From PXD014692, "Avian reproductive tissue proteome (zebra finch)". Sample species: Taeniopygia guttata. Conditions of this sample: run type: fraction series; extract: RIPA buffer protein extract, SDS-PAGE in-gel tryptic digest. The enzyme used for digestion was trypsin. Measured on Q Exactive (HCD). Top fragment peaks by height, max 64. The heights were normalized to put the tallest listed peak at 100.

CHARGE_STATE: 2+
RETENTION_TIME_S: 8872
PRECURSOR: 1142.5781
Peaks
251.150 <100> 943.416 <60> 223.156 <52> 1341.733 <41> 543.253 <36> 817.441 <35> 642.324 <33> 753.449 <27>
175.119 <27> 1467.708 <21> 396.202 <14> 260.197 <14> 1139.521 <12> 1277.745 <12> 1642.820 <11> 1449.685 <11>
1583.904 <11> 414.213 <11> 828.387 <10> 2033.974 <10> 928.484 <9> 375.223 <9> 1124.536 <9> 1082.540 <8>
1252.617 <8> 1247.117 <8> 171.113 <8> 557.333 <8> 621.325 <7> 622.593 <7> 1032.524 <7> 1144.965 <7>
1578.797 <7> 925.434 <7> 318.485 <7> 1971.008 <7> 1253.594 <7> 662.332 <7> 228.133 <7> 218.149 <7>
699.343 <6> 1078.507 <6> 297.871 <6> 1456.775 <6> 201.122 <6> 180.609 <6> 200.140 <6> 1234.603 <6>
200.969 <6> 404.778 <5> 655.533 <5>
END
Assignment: HLYEVGEDPVLSQPVM[+15.9949]VDLK
Conf.: 99%
Modifications: oxidation on M16
Formula: C102H162N24O33S
Calculated monoisotopic mass: 2283.1457 Da
Cleavages seen: 13 of 19
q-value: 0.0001
From protein: Alpha-mannosidase (MAN2B2, H0ZIJ5)
Precursor neutral mass: 2283.142 Da
Fragment ions: 260.197 = y2 +LK, 375.223 = y3 +D, 621.325 = y5 +M[+15.9949]V, 817.441 = y7 +PV, 1032.524 = y9 +SQ, 1341.733 = y12 +PVL, 1456.775 = y13 +D, 1642.820 = y15 +GE, 2033.974 = y18 +YEV, 251.150 = b2 +HL, 414.213 = b3 +Y, 543.253 = b4 +E, 642.324 = b5 +V, 699.343 = b6 +G, 828.387 = b7 +E, 943.416 = b8 +D, 1139.521 = b10 +PV, 1252.617 = b11 +L, 1467.708 = b13 +SQ, 753.449 = y7-CH4SO, 928.484 = y8-NH3, 1277.745 = y12-CH4SO, 396.202 = b3-H2O, 1234.603 = b11-H2O, 1449.685 = b13-H2O, 223.156 = a2, 201.122 = internal LS